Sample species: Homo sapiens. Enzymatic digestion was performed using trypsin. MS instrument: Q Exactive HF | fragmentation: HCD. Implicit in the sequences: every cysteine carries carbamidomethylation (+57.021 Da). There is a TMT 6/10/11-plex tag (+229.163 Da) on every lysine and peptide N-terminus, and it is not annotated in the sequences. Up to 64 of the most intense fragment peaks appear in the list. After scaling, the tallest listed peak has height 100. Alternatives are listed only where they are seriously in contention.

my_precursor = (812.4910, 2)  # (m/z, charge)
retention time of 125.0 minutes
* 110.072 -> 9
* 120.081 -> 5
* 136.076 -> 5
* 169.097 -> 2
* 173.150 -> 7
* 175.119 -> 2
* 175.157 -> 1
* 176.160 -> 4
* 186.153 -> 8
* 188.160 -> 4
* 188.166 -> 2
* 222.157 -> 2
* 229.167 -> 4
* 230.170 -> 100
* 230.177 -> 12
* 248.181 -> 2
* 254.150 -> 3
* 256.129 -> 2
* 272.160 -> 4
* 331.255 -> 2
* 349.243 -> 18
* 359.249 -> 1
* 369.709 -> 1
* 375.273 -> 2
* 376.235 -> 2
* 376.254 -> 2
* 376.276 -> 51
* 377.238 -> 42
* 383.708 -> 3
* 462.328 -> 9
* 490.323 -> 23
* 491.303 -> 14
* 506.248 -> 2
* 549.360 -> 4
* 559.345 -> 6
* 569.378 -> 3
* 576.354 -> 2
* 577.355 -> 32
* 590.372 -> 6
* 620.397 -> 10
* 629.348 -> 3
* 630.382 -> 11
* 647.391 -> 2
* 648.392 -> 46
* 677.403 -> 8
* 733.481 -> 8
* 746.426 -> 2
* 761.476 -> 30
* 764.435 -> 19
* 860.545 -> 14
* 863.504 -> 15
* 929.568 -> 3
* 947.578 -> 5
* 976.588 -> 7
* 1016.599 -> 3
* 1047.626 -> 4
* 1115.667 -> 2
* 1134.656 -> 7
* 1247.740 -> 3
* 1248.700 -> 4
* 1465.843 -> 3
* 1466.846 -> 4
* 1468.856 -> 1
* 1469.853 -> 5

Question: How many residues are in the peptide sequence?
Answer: Peptide length = 11 residues.

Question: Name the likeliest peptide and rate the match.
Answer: FLSAIVSSVDK (99%)

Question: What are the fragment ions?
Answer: 376.276 = y1, 491.303 = y2, 590.372 = y3, 677.403 = y4, 764.435 = y5, 863.504 = y6, 976.588 = y7, 1047.626 = y8, 1134.656 = y9, 1247.740 = y10, 377.238 = b1, 490.323 = b2, 577.355 = b3, 648.392 = b4, 761.476 = b5, 860.545 = b6, 947.578 = b7, 1248.700 = b10, 359.249 = y1-NH3, 746.426 = y5-H2O, 559.345 = b3-H2O, 630.382 = b4-H2O, 929.568 = b7-H2O, 1016.599 = b8-H2O, 1115.667 = b9-H2O, 349.243 = a1, 462.328 = a2, 549.360 = a3, 620.397 = a4, 733.481 = a5, 254.150 = internal LSA-H2O, 272.160 = internal LSA, 120.081 = immonium F, 230.170 = whole tag

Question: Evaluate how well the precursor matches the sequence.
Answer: The error is +1.6 ppm relative to the theoretical m/z of 812.4897.

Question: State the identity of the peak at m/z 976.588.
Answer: m/z 976.588 is y7: the last 7 residues (IVSSVDK), charge 1+.